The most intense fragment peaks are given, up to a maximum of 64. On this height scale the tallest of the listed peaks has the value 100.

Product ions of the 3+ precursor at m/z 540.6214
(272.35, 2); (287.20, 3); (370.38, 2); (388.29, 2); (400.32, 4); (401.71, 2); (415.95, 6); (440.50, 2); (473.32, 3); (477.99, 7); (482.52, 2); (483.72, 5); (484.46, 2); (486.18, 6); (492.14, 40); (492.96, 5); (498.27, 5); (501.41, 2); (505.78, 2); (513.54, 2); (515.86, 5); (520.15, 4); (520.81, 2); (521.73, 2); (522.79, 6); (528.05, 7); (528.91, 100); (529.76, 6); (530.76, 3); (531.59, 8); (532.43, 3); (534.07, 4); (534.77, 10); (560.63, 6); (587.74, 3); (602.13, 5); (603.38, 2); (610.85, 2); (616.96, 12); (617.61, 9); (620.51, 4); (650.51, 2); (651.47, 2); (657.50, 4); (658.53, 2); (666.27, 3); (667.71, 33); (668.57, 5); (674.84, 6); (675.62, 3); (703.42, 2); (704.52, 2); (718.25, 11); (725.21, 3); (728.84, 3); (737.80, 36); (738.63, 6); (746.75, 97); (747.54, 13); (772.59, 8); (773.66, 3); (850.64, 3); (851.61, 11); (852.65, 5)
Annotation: [(400.32, "y3+"), (657.50, "y6+"), (772.59, "y7+"), (492.14, "y9++"), (616.96, "y11++"), (667.71, "y12++"), (718.25, "y13++"), (746.75, "y14++"), (287.20, "b4+"), (534.77, "p-H2O+++"), (658.53, "y6+ isotope"), (773.66, "y7+ isotope")]
Best candidate: GAGTTLHPIDGSLQPR (0.99)
Elemental formula: C69H114N22O23 | Theoretical neutral mass: 1618.8427 Da | Explained intensity: 40% | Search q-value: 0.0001 | Source protein: 3'(2'),5'-bisphosphate nucleotidase (SELMODRAFT_234473, D8SLK9) | Taxon: Selaginella moellendorffii | Neutral mass: 1618.842 Da

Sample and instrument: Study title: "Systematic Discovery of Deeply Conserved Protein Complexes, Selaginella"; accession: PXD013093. Sample origin: Selaginella moellendorffii. Sample conditions: run type: fraction series; material: green tissue; extract: native protein extract, size exclusion chromatography; fraction: SEC fraction 26. Enzyme: trypsin. The instrument in this experiment was Orbitrap Fusion Lumos. Fragments were measured at unit resolution, so match them within 0.5 m/z.